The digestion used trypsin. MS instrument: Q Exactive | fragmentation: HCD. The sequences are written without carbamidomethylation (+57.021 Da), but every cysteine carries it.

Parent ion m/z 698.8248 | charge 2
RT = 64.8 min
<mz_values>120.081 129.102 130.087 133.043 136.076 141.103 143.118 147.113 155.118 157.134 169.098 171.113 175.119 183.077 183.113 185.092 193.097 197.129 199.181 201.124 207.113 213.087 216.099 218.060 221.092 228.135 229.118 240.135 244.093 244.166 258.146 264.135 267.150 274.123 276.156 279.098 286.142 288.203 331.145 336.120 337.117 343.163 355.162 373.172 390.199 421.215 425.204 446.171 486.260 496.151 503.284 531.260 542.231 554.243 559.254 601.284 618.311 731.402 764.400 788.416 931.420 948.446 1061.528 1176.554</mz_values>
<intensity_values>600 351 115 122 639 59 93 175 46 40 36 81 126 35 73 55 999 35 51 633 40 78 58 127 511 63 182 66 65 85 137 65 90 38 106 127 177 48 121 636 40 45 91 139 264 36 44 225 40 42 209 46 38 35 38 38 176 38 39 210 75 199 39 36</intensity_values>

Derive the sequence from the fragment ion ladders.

The precursor m/z of 698.8248 at charge 2+ translates to a neutral mass of 1395.635 Da.

Starting from water plus a proton (19.018), the y series reads from the C-terminus:
y1 147.113: +128.095 = K
y2 276.156: +129.043 = E
y3 390.199: +114.043 = N
y4 503.284: +113.085 = L/I
y5 618.311: +115.027 = D
y7 788.416: +170.105 = tentatively A + V, or G + L/I, order unknown
y8 948.446: +160.030 = C(+57.02)
y9 1061.528: +113.082 = L/I
y10 1176.554: +115.026 = D
Step from the final y ion to the whole peptide (MH+): 220.09 = tentatively G + Y, order unknown

The b series is read from the N-terminus and starts from a proton (1.007):
b2 221.092: +220.085 = tentatively G + Y, order unknown
b3 336.120: +115.028 = D

The steps fix <220.085>DLC<170.105>DLNEK, where a mass stands for residues that they leave open. L stands for leucine or isoleucine, which have the same mass.

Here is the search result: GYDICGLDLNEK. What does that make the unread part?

220.085: GY, 220.085 by calculation
170.105: GL, 170.106 by calculation
Calculated mass 1395.634 Da; observed 1395.635 Da.

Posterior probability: 0.99
Peak identities:
  147.113 y1
  276.156 y2
  390.199 y3
  503.284 y4
  618.311 y5
  788.416 y7
  948.446 y8
  1061.528 y9
  1176.554 y10
  221.092 b2
  336.120 b3
  129.102 y1-H2O
  130.087 y1-NH3
  258.146 y2-H2O
  373.172 y3-NH3
  486.260 y4-NH3
  601.284 y5-NH3
  931.420 y8-NH3
  193.097 a2
  143.118 internal GL-CO
  171.113 internal GL
  201.124 internal DI-CO
  216.099 internal NE-CO
  218.060 internal CG
  228.135 internal LN
  229.118 internal DI
  244.093 internal NE
  274.123 internal IC
  279.098 internal YD
  286.142 internal GLD
  331.145 internal ICG
  343.163 internal DLN
  446.171 internal DICG
  133.043 imm. C(cam)
  136.076 imm. Y